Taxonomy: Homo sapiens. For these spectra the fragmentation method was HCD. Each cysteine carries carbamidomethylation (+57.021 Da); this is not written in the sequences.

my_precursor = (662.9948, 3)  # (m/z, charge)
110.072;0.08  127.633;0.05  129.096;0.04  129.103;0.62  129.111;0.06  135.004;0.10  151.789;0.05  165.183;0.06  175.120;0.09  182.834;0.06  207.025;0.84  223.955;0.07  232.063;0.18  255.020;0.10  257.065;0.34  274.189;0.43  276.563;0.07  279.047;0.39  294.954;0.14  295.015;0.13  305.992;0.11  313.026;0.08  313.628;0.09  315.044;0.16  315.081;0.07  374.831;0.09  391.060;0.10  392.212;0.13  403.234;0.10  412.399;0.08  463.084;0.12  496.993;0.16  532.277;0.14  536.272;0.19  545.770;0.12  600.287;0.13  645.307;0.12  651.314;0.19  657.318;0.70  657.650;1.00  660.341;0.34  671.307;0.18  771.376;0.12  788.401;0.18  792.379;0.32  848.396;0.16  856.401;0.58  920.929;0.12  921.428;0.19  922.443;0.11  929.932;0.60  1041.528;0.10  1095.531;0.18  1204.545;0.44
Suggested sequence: KFELQHGTEEQQEEVR
Estimated probability: 99%
Monoisotopic mass: 1985.9443 Da
Precursor mass error: +9.2 ppm
Source protein: Pre-mRNA-processing factor 6 (PRPF6, O94906)
Taxon: Homo sapiens
Precursor neutral mass: 1985.963 Da
Marked peaks:
657.650 precursor-NH3^3+ isotope
657.318 precursor-NH3^3+
929.932 y15^2+
856.401 y14^2+
1204.545 y10
274.189 y2
660.341 y5
921.428 y15-NH3^2+
671.307 y11^2+
788.401 y6
848.396 b14-H2O^2+
532.277 y4
392.212 b6^2+
600.287 b10^2+
920.929 y15-H2O^2+
771.376 y6-NH3
403.234 y3
175.120 y1
110.072 H immonium